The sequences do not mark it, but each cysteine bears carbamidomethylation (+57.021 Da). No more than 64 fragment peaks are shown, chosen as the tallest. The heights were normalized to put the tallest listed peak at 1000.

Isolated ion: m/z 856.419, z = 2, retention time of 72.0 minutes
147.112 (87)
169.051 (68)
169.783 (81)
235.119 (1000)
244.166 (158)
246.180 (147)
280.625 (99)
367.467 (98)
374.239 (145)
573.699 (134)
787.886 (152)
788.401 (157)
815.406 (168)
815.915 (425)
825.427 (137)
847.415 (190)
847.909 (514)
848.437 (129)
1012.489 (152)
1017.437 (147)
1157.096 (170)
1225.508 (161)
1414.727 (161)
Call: HPSEM[Oxidation]LNVGDEIQVK - 0.99
Modifications: oxidation on M5
Elemental formula: C72H118N20O26S
Calculated monoisotopic mass: 1710.8247 Da
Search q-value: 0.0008
Fragment matches:
| m/z | ion |
|---|---|
| 147.112 | y1 |
| 235.119 | b2 |
| 246.180 | y2 |
| 374.239 | y3 |
| 787.886 | y14(2+) |
| 788.401 | y7 |
| 847.415 | prec-18(2+) |
| 847.909 | prec-17(2+) |
| 1225.508 | b11 |

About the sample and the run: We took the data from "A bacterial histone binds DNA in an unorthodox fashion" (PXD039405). Conditions of this sample: organism: Bdellovibrio bacteriovorus; material: cells; extract: whole cell extract; method: Q Exactive, HCD, 120 min gradient. The digestion used trypsin. Frag. method: HCD.